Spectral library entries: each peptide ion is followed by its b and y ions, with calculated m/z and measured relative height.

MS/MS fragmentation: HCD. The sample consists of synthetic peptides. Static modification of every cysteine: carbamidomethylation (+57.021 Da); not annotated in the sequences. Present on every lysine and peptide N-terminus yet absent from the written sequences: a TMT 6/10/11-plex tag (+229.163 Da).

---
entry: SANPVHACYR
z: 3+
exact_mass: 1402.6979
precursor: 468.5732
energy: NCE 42
peak_list:
- [175.119, 220, "y1"]
- [317.202, 90, "b1"]
- [338.182, 30, "y2"]
- [353.658, 60, "y5(2+)"]
- [388.239, 260, "b2"]
- [498.213, 60, "y3"]
- [502.282, 999, "b3"]
- [569.250, 220, "y4"]
- [599.335, 60, "b4"]
- [698.403, 30, "b5"]
- [706.309, 230, "y5"]
- [805.377, 20, "y6"]
- [902.430, 20, "y7"]

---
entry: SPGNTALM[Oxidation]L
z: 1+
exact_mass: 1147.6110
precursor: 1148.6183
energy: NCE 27
peak_list:
- [279.137, 20, "y2"]
- [317.202, 330, "b1"]
- [392.221, 20, "y3"]
- [471.276, 50, "b3"]
- [585.319, 180, "b4"]
- [686.367, 240, "b5"]
- [757.404, 519, "b6"]
- [832.423, 999, "y8"]
- [870.488, 729, "b7"]
- [1017.524, 350, "b8"]

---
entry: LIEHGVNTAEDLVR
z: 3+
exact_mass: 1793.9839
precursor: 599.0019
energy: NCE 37
peak_list:
- [175.119, 190, "y1"]
- [274.187, 30, "y2"]
- [343.254, 130, "b1"]
- [361.724, 909, "b4(2+)"]
- [387.271, 260, "y3"]
- [390.234, 999, "b5(2+)"]
- [439.768, 100, "b6(2+)"]
- [456.338, 190, "b2"]
- [496.790, 150, "b7(2+)"]
- [502.298, 110, "y4"]
- [547.314, 30, "b8(2+)"]
- [582.832, 20, "b9(2+)"]
- [585.381, 939, "b3"]
- [605.812, 30, "y11(2+)"]
- [631.341, 130, "y5"]
- [647.354, 10, "b10(2+)"]
- [702.378, 200, "y6"]
- [704.867, 70, "b11(2+)"]
- [722.440, 80, "b4"]
- [779.461, 80, "b5"]
- [803.426, 190, "y7"]
- [878.530, 20, "b6"]
- [917.469, 390, "y8"]
- [1016.537, 80, "y9"]
- [1073.559, 160, "y10"]

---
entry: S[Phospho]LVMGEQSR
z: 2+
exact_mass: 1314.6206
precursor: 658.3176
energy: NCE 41
peak_list:
- [175.119, 589, "y1"]
- [262.151, 110, "y2"]
- [390.210, 330, "y3"]
- [397.169, 210, "b1"]
- [519.252, 40, "y4"]
- [576.274, 200, "y5"]
- [609.321, 999, "b3"]
- [707.314, 310, "y6"]
- [740.362, 50, "b4"]
- [797.383, 40, "b5"]
- [806.383, 210, "y7"]
- [919.467, 190, "y8"]
- [926.426, 40, "b6"]

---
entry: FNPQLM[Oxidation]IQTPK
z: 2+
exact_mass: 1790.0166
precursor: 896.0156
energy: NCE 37
peak_list:
- [376.276, 250, "y1"]
- [377.239, 350, "b1"]
- [473.328, 999, "y2"]
- [491.282, 579, "b2"]
- [574.376, 220, "y3"]
- [588.334, 60, "b3"]
- [702.435, 170, "y4"]
- [716.393, 320, "b4"]
- [815.519, 110, "y5"]
- [829.477, 260, "b5"]
- [962.554, 30, "y6"]
- [976.512, 70, "b6"]
- [1089.596, 20, "b7"]
- [1217.655, 30, "b8"]
- [1300.750, 20, "y9"]
- [1318.703, 10, "b9"]

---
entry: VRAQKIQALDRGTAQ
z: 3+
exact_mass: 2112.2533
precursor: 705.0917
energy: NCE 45
peak_list:
- [147.076, 999, "y1"]
- [218.114, 420, "y2"]
- [329.239, 470, "b1"]
- [485.340, 350, "b2"]
- [521.350, 200, "b5(2+)"]
- [532.284, 979, "y5"]
- [556.377, 160, "b3"]
- [577.892, 240, "b6(2+)"]
- [641.922, 609, "b7(2+)"]
- [677.440, 270, "b8(2+)"]
- [684.435, 470, "b4"]
- [733.982, 120, "b9(2+)"]
- [760.395, 120, "y7"]
- [791.496, 519, "b10(2+)"]
- [831.432, 210, "y8"]
- [959.490, 150, "y9"]
- [1072.575, 130, "y10"]